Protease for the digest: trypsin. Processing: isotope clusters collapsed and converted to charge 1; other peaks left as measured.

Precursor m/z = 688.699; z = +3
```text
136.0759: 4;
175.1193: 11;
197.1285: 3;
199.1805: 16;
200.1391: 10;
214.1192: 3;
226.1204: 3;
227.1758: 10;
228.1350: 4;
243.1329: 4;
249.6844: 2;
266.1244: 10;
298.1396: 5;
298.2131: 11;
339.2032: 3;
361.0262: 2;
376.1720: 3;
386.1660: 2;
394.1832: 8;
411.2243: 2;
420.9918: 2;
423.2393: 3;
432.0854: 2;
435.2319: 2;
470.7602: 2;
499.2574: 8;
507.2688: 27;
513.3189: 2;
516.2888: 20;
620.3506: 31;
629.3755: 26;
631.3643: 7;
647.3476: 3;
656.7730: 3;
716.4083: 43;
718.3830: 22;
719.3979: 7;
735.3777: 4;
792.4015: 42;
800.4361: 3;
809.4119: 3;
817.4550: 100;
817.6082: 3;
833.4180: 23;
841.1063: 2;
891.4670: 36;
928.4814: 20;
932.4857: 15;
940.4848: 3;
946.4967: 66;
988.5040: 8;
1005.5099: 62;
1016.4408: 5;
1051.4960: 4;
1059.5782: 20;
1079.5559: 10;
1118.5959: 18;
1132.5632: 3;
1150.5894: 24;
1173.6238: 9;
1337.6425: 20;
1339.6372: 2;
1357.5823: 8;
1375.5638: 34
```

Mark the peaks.
175.1193: y1; 199.1805: IL-CO internal; 200.1391: NL-CO internal; 214.1192: VN internal; 227.1758: IL internal; 228.1350: NL internal; 243.1329: LE internal; 266.1244: b2; 376.1720: b3-H2O; 386.1660: N[+0.9840]GVN internal; 394.1832: b3; 499.2574: y4-NH3; 507.2688: b4; 516.2888: y4; 620.3506: b5; 629.3755: y5; 716.4083: y6; 735.3777: b6; 792.4015: b7; 817.4550: y7; 891.4670: b8; 928.4814: y8-H2O; 946.4967: y8; 1005.5099: b9; 1059.5782: y9; 1118.5959: b10; 1173.6238: y10

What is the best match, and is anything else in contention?
- HQQILN[+0.9840]GVNLETSLNNIR	0.99

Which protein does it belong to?
Uncharacterized protein LOC113497022 (LOC113497022, A0A7E5VV90, Trichoplusia ni), residues 529 to 546.

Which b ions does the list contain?
b2, b3, b4, b5, b6, b7, b8, b9 and b10.

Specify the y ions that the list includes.
y1, y4, y5, y6, y7, y8, y9 and y10.